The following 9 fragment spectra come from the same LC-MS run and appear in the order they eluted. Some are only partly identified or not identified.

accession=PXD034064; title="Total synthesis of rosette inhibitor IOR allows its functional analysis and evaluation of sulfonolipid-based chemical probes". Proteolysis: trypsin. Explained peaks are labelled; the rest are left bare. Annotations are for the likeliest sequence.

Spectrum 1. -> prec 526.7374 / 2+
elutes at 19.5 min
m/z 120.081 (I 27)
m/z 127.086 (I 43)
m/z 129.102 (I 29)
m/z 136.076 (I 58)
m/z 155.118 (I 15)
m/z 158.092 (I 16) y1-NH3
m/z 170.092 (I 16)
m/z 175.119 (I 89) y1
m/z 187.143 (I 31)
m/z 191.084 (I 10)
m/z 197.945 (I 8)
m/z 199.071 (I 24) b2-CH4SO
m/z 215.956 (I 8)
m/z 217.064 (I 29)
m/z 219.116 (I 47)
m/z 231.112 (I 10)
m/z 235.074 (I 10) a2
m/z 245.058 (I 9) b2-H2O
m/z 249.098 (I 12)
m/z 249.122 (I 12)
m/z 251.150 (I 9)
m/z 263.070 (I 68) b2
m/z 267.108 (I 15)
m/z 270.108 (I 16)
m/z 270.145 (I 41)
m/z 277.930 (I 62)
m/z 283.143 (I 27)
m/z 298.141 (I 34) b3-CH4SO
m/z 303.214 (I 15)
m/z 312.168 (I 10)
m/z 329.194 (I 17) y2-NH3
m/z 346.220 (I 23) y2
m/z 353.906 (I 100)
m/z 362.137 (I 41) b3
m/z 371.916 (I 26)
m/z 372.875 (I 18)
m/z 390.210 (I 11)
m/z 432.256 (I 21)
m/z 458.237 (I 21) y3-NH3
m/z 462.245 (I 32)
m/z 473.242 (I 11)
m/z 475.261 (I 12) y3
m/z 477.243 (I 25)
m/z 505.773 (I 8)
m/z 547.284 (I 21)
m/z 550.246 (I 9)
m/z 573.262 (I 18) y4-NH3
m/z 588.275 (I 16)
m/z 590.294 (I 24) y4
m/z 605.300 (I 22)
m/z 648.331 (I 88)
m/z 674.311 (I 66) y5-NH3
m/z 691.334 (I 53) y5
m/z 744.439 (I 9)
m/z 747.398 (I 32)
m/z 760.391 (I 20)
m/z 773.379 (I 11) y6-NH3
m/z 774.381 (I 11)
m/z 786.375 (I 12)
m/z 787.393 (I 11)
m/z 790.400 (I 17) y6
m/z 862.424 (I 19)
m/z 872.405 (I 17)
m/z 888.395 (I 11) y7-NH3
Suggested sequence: M(ox)DVTDEK(carb)R
Confidence: fairly high
Elemental formula: C40H69N13O18S | Backbone bonds with an ion: 6 of 7 | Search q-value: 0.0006 | Protein match: Uncharacterized protein (PTSG_00876, F2TXR1) | Position in protein: 251-258

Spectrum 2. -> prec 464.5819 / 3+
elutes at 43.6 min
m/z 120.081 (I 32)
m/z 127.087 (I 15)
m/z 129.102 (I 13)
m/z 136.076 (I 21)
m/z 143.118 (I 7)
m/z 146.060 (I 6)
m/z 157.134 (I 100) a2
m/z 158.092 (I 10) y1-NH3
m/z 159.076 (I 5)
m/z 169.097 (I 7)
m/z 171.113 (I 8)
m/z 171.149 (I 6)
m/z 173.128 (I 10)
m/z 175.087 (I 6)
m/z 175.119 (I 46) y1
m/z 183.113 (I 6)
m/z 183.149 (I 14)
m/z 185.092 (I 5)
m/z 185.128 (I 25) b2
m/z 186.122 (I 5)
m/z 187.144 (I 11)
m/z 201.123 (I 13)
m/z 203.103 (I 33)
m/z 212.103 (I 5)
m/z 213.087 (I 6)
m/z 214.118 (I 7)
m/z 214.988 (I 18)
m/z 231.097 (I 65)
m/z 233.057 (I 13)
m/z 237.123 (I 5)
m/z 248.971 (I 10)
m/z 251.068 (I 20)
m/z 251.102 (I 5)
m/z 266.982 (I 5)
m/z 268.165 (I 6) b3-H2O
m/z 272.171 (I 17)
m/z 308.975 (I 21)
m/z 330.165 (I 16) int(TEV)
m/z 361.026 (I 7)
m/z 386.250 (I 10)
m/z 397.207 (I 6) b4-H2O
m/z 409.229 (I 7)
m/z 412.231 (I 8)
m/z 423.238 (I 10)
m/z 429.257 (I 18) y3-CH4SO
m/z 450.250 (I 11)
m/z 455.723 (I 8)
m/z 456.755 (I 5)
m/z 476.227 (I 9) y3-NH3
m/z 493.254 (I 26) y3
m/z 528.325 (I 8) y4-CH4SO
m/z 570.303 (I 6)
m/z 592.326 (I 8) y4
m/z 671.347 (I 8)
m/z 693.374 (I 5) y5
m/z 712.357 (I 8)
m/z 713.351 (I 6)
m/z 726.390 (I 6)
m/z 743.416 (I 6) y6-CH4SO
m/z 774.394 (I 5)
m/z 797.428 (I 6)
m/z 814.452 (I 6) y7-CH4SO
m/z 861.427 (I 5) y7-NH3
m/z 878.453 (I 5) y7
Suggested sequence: AITEVANTVM(ox)K(carb)R
Confidence: fairly high
Elemental formula: C57H102N18O20S | Backbone bonds with an ion: 6 of 11 | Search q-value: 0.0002 | Protein match: Kinesin motor domain-containing protein (PTSG_00960, F2TXZ8) | Position in protein: 450-461

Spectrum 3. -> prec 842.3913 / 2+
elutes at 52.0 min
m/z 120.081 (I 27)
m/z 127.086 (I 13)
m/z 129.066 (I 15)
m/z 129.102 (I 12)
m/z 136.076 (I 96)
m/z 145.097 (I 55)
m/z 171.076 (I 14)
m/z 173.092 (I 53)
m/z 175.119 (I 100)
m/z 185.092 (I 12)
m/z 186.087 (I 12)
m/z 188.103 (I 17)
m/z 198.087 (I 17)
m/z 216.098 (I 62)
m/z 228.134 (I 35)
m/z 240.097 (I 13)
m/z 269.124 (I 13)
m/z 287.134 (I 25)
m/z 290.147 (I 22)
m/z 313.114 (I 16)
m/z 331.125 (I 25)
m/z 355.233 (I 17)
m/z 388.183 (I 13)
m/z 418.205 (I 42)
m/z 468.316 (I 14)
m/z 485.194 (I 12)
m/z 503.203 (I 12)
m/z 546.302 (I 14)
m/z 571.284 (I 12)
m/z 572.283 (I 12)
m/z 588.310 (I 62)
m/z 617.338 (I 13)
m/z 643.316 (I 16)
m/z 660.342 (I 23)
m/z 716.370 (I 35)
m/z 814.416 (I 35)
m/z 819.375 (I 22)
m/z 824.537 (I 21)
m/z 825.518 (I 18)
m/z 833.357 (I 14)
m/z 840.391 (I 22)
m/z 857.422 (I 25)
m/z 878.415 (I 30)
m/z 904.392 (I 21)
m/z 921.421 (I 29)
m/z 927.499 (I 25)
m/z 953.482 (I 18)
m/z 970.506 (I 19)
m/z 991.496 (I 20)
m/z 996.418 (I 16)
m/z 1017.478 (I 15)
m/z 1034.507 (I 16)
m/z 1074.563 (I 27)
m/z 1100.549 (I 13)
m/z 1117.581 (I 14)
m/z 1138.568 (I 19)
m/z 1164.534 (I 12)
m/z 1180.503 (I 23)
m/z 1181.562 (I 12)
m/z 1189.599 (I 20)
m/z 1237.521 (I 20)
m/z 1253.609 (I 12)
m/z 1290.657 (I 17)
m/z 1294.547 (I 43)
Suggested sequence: no peptide assigned

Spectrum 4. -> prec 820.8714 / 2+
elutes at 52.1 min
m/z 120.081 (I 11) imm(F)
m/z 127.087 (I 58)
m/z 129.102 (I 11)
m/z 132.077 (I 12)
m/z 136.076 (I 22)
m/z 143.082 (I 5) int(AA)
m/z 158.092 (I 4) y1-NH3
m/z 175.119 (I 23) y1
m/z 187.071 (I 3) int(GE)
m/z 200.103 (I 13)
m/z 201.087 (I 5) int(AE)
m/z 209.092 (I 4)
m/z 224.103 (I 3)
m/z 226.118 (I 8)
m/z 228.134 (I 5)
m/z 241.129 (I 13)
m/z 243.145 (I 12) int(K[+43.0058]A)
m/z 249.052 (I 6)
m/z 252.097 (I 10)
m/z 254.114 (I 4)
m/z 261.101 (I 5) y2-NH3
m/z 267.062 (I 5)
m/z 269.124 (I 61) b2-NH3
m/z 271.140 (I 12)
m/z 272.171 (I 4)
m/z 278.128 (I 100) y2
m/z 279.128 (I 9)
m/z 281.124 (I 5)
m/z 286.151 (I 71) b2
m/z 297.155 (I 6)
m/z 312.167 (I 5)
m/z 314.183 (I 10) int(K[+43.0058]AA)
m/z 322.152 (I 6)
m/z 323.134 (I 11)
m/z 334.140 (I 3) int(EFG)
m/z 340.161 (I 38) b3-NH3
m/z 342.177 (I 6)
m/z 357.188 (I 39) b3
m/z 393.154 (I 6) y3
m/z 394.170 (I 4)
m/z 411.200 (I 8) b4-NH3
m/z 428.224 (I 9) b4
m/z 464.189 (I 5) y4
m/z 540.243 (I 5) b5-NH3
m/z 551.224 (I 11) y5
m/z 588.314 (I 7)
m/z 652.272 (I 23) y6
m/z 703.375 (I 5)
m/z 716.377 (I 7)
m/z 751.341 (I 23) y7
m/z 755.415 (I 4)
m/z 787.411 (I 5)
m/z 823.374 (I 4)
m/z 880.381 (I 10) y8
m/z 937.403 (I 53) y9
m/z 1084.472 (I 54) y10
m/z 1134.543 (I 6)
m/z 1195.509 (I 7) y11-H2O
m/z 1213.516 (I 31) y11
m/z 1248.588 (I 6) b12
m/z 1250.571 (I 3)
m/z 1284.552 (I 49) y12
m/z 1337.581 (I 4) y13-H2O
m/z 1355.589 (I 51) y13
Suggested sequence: NK[+43.0058]AAEFGEVTSADCR
Confidence: low

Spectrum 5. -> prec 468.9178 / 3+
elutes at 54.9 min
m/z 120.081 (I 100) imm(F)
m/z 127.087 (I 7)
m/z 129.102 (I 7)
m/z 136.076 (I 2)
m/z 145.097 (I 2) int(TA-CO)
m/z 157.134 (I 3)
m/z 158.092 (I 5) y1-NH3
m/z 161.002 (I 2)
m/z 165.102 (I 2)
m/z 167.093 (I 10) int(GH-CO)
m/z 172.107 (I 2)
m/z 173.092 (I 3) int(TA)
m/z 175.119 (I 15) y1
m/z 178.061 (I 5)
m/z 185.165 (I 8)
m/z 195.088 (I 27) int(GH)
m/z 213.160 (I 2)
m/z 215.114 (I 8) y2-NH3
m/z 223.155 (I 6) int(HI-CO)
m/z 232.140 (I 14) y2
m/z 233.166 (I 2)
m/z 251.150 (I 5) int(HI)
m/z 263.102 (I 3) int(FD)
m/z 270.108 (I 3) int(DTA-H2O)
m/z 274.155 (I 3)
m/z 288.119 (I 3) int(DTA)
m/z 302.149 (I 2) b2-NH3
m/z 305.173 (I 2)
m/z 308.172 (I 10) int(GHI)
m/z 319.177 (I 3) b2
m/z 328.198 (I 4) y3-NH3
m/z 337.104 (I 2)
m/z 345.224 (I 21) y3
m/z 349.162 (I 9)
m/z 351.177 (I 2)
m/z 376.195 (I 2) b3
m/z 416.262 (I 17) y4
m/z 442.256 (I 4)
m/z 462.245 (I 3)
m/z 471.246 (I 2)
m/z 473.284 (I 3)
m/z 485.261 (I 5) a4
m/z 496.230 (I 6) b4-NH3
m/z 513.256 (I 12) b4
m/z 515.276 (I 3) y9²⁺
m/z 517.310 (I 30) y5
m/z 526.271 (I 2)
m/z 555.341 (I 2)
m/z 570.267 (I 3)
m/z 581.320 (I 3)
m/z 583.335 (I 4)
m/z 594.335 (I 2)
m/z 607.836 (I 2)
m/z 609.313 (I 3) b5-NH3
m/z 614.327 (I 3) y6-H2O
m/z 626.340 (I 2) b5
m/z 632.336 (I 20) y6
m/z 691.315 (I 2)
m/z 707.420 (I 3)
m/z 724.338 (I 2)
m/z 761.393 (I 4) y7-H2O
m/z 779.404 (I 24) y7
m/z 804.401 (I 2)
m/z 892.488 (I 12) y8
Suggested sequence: FK(carb)GHIFDTAIGR
Confidence: low
Competing matches: (carb)-FKGHIFDTAIGR, very low
These differ only in where the modification sits.
Protein match: Thop1 protein (PTSG_13259, F2UG91) | Position in protein: 626-637

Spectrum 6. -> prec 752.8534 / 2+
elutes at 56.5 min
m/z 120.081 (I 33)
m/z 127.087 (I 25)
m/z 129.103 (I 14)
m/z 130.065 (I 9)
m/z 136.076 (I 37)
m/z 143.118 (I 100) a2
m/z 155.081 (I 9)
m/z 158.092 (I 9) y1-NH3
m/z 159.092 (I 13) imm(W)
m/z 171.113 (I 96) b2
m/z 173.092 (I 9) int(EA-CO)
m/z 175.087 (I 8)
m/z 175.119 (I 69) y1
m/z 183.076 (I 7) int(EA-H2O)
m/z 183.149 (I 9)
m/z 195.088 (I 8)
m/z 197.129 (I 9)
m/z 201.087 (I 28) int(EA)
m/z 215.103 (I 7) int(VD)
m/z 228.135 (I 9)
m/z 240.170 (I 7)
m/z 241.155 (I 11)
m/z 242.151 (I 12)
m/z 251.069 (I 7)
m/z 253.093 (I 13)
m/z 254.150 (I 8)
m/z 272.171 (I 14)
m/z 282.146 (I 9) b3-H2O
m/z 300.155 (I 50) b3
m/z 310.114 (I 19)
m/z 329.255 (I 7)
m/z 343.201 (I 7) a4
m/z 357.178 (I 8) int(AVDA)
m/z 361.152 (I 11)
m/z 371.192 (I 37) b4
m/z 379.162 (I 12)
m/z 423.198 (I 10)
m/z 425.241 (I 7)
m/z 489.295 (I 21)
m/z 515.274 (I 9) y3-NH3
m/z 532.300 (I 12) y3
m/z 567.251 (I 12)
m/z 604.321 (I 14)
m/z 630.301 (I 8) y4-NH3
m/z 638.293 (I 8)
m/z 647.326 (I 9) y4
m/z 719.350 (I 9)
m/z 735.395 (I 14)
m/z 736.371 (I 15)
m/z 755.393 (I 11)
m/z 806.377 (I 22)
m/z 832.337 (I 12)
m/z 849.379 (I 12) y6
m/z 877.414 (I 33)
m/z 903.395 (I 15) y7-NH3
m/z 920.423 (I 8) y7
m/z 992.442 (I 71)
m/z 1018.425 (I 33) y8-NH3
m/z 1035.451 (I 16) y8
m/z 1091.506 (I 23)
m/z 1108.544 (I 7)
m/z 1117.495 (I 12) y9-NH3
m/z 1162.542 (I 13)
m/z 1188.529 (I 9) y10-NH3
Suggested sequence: GLEAVDASDDWK(carb)R
Confidence: medium

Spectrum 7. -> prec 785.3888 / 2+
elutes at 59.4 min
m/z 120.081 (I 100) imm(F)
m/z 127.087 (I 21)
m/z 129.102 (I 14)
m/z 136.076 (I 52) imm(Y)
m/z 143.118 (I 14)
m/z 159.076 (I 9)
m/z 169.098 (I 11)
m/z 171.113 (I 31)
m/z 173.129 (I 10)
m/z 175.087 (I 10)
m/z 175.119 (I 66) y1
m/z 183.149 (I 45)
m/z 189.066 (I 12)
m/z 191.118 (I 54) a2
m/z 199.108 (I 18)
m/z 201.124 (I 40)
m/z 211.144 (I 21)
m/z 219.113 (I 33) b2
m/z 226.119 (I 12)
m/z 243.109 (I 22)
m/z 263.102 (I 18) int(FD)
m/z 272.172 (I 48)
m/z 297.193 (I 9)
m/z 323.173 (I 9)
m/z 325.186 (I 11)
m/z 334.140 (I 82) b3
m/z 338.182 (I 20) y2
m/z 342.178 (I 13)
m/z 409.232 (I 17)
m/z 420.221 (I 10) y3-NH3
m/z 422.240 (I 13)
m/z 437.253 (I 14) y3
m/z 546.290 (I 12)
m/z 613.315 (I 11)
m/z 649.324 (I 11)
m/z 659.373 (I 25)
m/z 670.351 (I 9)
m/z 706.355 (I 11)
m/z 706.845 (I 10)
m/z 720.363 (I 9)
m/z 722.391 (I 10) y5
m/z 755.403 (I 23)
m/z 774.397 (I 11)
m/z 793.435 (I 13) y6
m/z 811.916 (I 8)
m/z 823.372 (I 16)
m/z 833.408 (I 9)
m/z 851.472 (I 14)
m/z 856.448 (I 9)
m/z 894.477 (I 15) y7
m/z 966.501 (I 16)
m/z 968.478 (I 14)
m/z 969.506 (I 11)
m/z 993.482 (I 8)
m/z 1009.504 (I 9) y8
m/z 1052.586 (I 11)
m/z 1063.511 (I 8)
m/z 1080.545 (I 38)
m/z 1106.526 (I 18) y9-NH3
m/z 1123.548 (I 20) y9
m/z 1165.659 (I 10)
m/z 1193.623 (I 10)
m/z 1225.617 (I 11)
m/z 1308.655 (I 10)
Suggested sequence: AFDINDTANK(carb)VYR
Confidence: fairly high
Elemental formula: C68H104N20O23 | Backbone bonds with an ion: 10 of 12 | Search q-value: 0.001 | Protein match: S-adenosyl-L-methionine-dependent methyltransferase (PTSG_05624, F2UBR2) | Position in protein: 46-58

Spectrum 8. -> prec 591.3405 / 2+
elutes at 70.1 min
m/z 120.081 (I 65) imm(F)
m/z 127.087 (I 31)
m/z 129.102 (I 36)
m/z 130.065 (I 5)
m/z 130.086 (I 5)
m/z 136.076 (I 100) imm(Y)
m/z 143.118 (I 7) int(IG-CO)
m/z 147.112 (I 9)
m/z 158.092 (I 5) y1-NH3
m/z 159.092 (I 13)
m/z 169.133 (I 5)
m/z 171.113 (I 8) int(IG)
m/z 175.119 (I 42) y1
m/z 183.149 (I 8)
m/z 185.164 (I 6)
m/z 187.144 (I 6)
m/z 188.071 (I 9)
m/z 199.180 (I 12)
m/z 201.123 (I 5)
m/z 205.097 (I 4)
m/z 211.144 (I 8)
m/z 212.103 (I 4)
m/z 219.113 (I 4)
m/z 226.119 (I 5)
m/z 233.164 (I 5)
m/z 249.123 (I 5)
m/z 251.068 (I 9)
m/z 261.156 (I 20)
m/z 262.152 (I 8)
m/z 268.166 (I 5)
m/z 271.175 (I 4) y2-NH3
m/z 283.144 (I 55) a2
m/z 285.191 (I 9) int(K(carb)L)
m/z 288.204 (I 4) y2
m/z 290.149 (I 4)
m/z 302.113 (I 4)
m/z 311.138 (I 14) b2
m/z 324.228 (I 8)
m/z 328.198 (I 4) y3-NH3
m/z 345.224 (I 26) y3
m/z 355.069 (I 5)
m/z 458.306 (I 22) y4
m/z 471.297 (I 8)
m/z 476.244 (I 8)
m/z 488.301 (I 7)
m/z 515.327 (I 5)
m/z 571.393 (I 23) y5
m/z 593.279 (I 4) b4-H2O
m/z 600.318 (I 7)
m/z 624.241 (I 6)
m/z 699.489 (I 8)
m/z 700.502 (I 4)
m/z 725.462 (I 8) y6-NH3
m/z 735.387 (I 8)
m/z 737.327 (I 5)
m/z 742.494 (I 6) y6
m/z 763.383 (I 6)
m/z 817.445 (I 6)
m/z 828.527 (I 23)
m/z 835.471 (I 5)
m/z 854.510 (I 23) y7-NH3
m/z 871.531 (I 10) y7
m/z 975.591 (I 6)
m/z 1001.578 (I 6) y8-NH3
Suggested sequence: YFEK(carb)LIGIR
Confidence: medium
Competing matches: (carb)-YFEKLIGIR, very low
These differ only in where the modification sits.
Protein match: ubiquitinyl hydrolase 1 (PTSG_12872, F2UMB7) | Position in protein: 5556-5564

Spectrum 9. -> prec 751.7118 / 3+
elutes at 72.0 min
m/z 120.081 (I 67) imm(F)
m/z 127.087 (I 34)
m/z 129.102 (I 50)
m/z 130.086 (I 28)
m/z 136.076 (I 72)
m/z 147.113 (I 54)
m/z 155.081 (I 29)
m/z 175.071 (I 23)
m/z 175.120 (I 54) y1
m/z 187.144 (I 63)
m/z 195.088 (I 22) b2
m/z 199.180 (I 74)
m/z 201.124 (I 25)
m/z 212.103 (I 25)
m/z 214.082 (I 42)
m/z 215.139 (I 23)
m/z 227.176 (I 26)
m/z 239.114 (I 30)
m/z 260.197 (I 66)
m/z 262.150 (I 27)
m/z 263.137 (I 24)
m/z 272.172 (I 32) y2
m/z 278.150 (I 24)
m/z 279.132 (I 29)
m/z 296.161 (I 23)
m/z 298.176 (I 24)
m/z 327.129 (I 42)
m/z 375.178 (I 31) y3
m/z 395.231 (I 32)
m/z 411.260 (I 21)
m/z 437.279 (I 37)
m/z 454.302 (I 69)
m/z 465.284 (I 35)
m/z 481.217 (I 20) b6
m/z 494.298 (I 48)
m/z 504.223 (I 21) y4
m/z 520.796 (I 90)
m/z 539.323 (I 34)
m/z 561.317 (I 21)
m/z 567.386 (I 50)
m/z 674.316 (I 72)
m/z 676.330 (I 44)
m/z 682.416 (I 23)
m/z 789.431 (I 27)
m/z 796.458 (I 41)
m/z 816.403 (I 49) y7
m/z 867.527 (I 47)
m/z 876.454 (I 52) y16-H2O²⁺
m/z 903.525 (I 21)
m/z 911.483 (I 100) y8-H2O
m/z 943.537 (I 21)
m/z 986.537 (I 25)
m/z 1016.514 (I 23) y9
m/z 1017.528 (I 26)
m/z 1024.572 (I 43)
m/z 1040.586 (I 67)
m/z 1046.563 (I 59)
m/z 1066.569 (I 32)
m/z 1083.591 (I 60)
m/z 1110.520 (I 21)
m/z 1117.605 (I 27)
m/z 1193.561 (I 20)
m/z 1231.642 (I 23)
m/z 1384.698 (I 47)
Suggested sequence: GHAASGPPPTFTLSLAQLECPR as its M+3 isotope
Confidence: fairly high
Protein match: Staphylococcal nuclease domain-containing protein 1 (PTSG_03616, F2U638) | Position in protein: 22-43